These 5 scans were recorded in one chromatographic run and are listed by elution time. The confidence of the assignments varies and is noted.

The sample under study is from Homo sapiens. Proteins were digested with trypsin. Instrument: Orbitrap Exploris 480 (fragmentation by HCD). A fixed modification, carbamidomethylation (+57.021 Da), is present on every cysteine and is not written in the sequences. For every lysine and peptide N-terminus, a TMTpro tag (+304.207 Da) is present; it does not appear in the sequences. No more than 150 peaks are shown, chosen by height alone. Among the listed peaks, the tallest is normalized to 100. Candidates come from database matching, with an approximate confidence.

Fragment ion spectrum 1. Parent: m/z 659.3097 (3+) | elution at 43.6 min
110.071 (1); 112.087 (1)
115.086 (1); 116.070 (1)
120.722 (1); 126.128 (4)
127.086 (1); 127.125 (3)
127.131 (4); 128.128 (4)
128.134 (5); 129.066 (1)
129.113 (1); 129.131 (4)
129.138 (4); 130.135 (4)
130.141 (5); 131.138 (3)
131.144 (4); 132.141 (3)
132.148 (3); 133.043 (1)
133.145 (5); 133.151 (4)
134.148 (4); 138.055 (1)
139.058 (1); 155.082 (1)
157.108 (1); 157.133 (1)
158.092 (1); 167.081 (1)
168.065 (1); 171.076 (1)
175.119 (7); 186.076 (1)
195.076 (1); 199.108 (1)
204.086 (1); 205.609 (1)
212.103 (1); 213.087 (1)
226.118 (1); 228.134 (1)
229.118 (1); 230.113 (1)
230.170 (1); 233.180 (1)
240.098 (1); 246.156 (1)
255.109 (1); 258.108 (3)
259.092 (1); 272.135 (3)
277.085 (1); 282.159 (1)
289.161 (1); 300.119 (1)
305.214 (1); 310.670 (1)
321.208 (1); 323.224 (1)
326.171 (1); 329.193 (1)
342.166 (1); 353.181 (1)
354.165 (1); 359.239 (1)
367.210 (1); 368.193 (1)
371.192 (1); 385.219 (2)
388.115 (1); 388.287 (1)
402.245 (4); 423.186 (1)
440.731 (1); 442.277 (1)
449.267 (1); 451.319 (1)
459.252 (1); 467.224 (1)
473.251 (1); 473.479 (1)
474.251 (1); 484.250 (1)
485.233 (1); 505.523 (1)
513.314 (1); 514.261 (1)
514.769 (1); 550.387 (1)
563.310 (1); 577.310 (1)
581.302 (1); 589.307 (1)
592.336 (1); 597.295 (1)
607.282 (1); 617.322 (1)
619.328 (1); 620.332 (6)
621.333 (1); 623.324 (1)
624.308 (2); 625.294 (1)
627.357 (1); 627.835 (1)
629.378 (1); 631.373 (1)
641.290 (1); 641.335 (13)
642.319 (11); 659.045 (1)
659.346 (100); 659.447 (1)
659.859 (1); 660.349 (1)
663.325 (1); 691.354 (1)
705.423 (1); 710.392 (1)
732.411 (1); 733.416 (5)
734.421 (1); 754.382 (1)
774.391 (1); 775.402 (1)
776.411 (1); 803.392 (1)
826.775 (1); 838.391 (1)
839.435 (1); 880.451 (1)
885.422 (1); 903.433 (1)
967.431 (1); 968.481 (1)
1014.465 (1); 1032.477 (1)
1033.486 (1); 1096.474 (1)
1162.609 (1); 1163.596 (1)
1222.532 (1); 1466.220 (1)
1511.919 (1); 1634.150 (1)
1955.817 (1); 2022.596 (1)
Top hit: SGGGGLM[+15.9949]EEM[+31.9898]NAMLAR - 85%; alternatively SGGGGLM[+15.9949]EEMNAM[+31.9898]LAR - 5%
The fragments leave the site open.
PTMs: oxidation on M7 and dioxidation on M10; Mass error: -3.1 ppm; Cleavages seen: 10 of 15; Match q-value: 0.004; Neutral mass: 1974.907 Da; Stretches of unproven order: S1-G2, M10-M13
Matched peaks under the best match: y1 +R (175.119), y2 +A (246.156), y3 +L (359.239), y7 (838.391), y8 +E (967.431), y9 +E (1096.474), b2 +SG (449.267), b4 +GG (563.310), b5 +G (620.332), b6 +L (733.416), b7 +M[+15.9949] (880.451), y1-H2O (157.108), y1-NH3 (158.092), y4-NH3 (473.251), a5 (592.336), a6 (705.423), internal GGL (228.134), immonium R-NH3 (112.087), immonium R (129.113), cleaved tag (305.214), tag reporter (126.128), tag reporter (127.125), tag reporter (127.131), tag reporter (128.128), tag reporter (128.134), tag reporter (129.131), tag reporter (129.138), tag reporter (130.135), tag reporter (130.141), tag reporter (131.138), tag reporter (131.144), tag reporter (132.141), tag reporter (132.148), tag reporter (133.145), tag reporter (133.151), tag reporter (134.148), y4-NH3 isotope (474.251), b5 isotope (621.333), b6 isotope (734.421)

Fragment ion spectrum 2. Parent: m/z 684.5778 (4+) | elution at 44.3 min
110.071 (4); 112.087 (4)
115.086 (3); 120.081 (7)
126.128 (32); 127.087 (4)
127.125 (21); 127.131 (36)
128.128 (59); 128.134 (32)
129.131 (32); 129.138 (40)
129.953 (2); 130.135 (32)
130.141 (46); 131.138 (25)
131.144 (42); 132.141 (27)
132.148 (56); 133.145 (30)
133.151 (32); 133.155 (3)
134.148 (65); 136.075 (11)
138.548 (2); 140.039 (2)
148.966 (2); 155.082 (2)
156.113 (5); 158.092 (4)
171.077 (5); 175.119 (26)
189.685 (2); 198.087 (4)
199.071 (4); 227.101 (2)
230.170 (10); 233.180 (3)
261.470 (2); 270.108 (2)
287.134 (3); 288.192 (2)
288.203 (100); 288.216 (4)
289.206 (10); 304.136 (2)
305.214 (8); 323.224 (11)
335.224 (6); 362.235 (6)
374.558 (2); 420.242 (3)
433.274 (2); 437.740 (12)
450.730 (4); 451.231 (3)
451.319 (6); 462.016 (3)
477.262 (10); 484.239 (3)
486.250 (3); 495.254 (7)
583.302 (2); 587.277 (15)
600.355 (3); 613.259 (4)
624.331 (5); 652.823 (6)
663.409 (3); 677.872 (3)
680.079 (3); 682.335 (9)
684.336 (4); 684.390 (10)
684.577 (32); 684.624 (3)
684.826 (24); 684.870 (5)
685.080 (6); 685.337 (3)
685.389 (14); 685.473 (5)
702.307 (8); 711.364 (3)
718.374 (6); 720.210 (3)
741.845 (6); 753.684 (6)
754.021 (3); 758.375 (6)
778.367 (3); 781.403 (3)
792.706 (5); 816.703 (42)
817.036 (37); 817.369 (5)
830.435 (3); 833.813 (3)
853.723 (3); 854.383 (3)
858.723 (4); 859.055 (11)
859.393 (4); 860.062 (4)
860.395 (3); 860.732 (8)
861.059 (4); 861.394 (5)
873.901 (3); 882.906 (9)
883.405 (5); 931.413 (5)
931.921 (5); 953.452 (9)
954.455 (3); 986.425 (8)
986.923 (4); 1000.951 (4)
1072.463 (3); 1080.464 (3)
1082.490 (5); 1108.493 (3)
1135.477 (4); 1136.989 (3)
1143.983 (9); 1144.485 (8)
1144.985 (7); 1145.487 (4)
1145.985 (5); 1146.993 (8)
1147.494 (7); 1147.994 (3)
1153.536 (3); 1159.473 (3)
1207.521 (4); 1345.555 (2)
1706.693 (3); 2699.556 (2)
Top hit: GDFSSANNRDNTYN[+0.9840]RVSEDLR - 98%
PTMs: deamidation on N14; Mass error: -1.7 ppm; Cleavages seen: 11 of 20; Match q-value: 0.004; Neutral mass: 2734.282 Da; Stretches of unproven order: S5-N11, T12-Y13, V16-E18
Matched peaks: y1 +R (175.119), y2 +L (288.203), y6 (718.374), y7^2 +R (437.740), y8^2 +N[+0.9840] (495.254), y19^3 (753.684), b1 +G (362.235), b2 +D (477.262), b3 +F (624.331), b4 +S (711.364), b11^2 (741.845), b13^2 +TY (873.901), b14^2 +N[+0.9840] (931.413), b18^3 (778.367), b19^3 +D (816.703), y1-NH3 (158.092), y8-H2O^2 (486.250), b15-NH3^2 (1000.951), parent-H2O^4 (680.079), parent^4 (684.577), immonium R-NH3 (112.087), immonium F (120.081), immonium Y (136.075), cleaved tag (305.214), tag reporter (126.128), tag reporter (127.125), tag reporter (127.131), tag reporter (128.128), tag reporter (128.134), tag reporter (129.131), tag reporter (129.138), tag reporter (130.135), tag reporter (130.141), tag reporter (131.138), tag reporter (131.144), tag reporter (132.141), tag reporter (132.148), tag reporter (133.145), tag reporter (133.151), tag reporter (133.155), tag reporter (134.148), y2 isotope (289.206), parent^4 isotope (684.826), parent^4 2nd isotope (685.080), parent^4 3rd isotope (685.337), y19^3 isotope (754.021), b19^3 isotope (817.036), b19^3 2nd isotope (817.369), b14^2 isotope (931.921)

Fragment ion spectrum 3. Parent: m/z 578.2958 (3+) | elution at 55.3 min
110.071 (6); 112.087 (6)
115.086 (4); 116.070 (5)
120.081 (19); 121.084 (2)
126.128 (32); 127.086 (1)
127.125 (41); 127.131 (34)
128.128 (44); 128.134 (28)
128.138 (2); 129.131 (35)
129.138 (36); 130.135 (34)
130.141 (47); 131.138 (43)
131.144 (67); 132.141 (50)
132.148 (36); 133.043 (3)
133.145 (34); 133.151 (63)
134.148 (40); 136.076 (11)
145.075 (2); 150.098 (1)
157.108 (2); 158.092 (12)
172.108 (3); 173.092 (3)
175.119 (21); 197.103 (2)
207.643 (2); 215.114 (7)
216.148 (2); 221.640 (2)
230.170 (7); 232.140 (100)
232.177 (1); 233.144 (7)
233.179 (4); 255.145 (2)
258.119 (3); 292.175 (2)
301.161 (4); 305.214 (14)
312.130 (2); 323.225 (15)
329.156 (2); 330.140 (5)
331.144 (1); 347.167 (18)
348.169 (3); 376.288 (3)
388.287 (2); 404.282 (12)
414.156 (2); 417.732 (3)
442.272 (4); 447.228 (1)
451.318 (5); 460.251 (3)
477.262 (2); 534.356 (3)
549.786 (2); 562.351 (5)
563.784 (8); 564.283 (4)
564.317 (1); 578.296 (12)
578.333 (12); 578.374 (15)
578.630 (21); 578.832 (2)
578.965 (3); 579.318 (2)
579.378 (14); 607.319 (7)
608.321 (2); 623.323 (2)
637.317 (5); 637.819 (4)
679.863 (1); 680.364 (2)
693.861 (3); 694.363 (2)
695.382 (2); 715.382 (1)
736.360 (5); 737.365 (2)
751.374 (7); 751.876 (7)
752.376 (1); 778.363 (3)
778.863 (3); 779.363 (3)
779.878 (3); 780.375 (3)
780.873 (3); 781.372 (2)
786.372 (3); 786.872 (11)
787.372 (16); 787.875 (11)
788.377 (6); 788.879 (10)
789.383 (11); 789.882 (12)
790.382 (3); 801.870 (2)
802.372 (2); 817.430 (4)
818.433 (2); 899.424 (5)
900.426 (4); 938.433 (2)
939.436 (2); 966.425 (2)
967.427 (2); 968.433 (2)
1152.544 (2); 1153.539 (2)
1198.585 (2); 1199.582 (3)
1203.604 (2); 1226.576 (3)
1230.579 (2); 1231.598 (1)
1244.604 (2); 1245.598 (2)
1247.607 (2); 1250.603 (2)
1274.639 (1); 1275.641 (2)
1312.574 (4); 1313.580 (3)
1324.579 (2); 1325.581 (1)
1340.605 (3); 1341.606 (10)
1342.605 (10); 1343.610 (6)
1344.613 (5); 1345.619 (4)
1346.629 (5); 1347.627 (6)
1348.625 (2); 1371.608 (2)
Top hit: VCNRYEFLN[+0.9840]GR - 99%
PTMs: deamidation on N9; Mass error: -1.8 ppm; Cleavages seen: 9 of 10; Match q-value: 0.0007; Neutral mass: 1731.866 Da; Stretches of unproven order: N3-R4
Matched peaks: y1 +R (175.119), y2 +G (232.140), y3 +N[+0.9840] (347.167), y4 +L (460.251), y5 +F (607.319), y6 +E (736.360), y7 +Y (899.424), b1 +V (404.282), b2 +C (564.317), b4^2 +NR (417.732), b6^2 +YE (563.784), b7^2 +F (637.317), b8^2 +L (693.861), b9^2 +N[+0.9840] (751.374), b10^2 +G (779.878), y1-H2O (157.108), y1-NH3 (158.092), y2-NH3 (215.114), y3-H2O (329.156), y3-NH3 (330.140), y9-NH3 (1152.544), y10-NH3 (1312.574), b4-NH3 (817.430), a1 (376.288), parent^3 (578.296), immonium R-NH3 (112.087), immonium F (120.081), immonium C(cam) (133.043), immonium Y (136.076), cleaved tag (305.214), tag reporter (126.128), tag reporter (127.125), tag reporter (127.131), tag reporter (128.128), tag reporter (128.134), tag reporter (128.138), tag reporter (129.131), tag reporter (129.138), tag reporter (130.135), tag reporter (130.141), tag reporter (131.138), tag reporter (131.144), tag reporter (132.141), tag reporter (132.148), tag reporter (133.145), tag reporter (133.151), tag reporter (134.148), immonium F isotope (121.084), y2 isotope (233.144), y3-NH3 isotope (331.144), y3 isotope (348.169), b6^2 isotope (564.283), parent^3 isotope (578.630), parent^3 2nd isotope (578.965), y5 isotope (608.321), b7^2 isotope (637.819), b8^2 isotope (694.363), y6 isotope (737.365), b9^2 isotope (751.876), b9^2 2nd isotope (752.376), b10^2 isotope (780.375), b10^2 2nd isotope (780.873), b10^2 3rd isotope (781.372), b4-NH3 isotope (818.433), y7 isotope (900.426), y9-NH3 isotope (1153.539), y10-NH3 isotope (1313.580)

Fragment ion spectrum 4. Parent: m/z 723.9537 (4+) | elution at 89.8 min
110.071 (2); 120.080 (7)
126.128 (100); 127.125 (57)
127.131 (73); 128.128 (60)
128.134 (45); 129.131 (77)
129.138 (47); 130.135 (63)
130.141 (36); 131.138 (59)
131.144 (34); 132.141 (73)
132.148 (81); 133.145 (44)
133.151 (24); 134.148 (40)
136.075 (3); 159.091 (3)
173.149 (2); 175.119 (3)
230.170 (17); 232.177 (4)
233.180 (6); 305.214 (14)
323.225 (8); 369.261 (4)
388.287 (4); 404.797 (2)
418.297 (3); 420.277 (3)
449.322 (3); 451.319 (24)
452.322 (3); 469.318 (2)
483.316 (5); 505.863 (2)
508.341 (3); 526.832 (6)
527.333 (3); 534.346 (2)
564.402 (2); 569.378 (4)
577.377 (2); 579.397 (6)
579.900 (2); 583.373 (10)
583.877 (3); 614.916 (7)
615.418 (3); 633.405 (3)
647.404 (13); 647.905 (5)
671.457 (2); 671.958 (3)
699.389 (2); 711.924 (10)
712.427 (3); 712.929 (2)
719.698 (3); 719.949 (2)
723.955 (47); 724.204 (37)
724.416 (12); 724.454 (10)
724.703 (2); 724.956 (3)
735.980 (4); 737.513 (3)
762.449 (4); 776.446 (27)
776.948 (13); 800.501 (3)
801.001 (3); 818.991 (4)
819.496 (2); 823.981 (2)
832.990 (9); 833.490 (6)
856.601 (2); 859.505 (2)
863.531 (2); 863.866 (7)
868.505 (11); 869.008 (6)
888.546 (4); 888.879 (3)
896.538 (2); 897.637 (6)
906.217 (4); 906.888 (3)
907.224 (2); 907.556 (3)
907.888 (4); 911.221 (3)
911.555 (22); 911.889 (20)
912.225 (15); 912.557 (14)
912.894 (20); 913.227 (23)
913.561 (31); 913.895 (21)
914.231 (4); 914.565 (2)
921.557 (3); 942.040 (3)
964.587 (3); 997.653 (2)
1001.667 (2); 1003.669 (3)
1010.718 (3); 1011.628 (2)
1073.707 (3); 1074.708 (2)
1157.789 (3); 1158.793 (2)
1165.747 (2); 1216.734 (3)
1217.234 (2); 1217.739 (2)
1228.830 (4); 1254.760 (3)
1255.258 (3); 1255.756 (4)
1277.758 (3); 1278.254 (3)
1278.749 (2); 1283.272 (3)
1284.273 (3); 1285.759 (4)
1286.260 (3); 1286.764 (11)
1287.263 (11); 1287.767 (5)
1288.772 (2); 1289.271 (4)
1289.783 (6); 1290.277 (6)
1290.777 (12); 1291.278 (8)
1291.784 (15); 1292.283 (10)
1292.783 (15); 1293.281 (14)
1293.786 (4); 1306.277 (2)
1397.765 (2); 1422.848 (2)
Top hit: none found
Neutral mass: 2891.786 Da

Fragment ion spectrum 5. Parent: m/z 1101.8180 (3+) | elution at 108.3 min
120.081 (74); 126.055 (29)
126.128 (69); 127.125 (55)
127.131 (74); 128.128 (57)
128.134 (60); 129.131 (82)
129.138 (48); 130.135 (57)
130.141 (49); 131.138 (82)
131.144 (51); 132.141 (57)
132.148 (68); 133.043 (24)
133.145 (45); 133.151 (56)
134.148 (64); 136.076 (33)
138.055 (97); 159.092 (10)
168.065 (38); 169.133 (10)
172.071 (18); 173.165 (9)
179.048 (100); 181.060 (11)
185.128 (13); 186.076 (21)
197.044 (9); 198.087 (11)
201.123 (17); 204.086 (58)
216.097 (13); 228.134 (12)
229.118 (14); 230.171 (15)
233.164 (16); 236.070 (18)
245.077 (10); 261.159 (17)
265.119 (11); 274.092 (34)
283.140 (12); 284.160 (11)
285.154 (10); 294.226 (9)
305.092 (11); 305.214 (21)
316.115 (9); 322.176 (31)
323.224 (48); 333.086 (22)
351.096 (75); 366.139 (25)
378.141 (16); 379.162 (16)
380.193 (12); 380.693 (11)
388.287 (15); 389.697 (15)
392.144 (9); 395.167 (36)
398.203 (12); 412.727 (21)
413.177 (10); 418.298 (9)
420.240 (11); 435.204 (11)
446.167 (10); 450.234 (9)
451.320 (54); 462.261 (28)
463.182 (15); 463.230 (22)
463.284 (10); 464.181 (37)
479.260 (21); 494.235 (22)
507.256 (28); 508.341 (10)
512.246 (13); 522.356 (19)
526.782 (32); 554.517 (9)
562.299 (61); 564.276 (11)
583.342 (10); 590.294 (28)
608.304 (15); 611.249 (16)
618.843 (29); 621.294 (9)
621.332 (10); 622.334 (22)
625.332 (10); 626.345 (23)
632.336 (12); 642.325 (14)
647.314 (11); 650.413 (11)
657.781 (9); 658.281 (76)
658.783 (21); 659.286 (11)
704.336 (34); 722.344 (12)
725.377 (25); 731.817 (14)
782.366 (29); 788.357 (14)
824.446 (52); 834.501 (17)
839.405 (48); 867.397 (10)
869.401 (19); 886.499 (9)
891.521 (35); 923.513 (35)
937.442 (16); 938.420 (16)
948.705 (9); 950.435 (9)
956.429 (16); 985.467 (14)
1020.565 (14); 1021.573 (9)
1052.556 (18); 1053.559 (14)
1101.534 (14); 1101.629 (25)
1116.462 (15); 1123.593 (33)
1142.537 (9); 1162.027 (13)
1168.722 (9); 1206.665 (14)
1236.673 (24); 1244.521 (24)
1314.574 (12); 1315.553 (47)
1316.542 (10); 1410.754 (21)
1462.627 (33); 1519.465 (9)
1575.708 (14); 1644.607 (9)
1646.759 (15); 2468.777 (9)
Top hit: DTTCSSCQAFLANLDEFAEDIFLN[+0.9840]GC - 75%; alternatively DTTCSSCQAFLANLEDFAEDIFLN[+0.9840]GC - 15%
The peaks leave doubt about the order of one residue pair.
Neutral mass: 3302.432 Da
Matched peaks under the best match: y1 +C (179.048), y2 +G (236.070), y3 +N[+0.9840] (351.096), y4 +L (464.181), y5 +F (611.249), b1 +D (420.240), b3 +TT (622.334), b4 +C (782.366), b5 +S (869.401), b6 +S (956.429), b7 +C (1116.462), b8 +Q (1244.521), b9 +A (1315.553), b10 +F (1462.627), b11 +L (1575.708), b12 +A (1646.759), y3-H2O (333.086), y4-H2O (446.167), b6-H2O (938.420), internal AED (316.115), internal DEF (392.144), internal DEFA (463.182), immonium F (120.081), immonium C(cam) (133.043), cleaved tag (305.214), tag reporter (126.128), tag reporter (127.125), tag reporter (127.131), tag reporter (128.128), tag reporter (128.134), tag reporter (129.131), tag reporter (129.138), tag reporter (130.135), tag reporter (130.141), tag reporter (131.138), tag reporter (131.144), tag reporter (132.141), tag reporter (132.148), tag reporter (133.145), tag reporter (133.151), tag reporter (134.148)